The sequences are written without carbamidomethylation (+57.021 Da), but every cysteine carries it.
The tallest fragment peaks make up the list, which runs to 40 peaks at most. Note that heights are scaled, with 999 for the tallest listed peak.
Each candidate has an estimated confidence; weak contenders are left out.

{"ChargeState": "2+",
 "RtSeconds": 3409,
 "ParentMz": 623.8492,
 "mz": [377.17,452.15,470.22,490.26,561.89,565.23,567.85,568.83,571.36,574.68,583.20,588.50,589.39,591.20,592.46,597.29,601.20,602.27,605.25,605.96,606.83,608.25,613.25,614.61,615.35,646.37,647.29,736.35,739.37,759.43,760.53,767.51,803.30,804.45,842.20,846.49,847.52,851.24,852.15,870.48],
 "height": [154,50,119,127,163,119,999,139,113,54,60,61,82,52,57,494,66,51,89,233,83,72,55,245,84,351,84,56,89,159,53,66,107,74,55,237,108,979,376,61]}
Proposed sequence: ESALSLGVLTEK 0.99
Theoretical neutral mass: 1245.6816 Da | Precursor mass error: +1.8 ppm | Matched intensity: 28% | Cleavages seen: 6 of 11 | Neutral mass: 1245.684 Da | Order taken from the database: E1-L4, T10-K12
Matched peaks:
377.17: y(3)
470.22: b(5)-H2O
490.26: y(4)
571.36: y(5)-H2O
583.20: b(6)-H2O
589.39: y(5)
601.20: b(6)
646.37: y(6)
647.29: y(6) 13C
739.37: b(8)-H2O
759.43: y(7)
760.53: y(7) 13C
846.49: y(8)
847.52: y(8) 13C
870.48: b(9)

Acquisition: The sample was digested using trypsin. Note that fragmentation was by CID. Fragment m/z values are accurate only to about 0.5.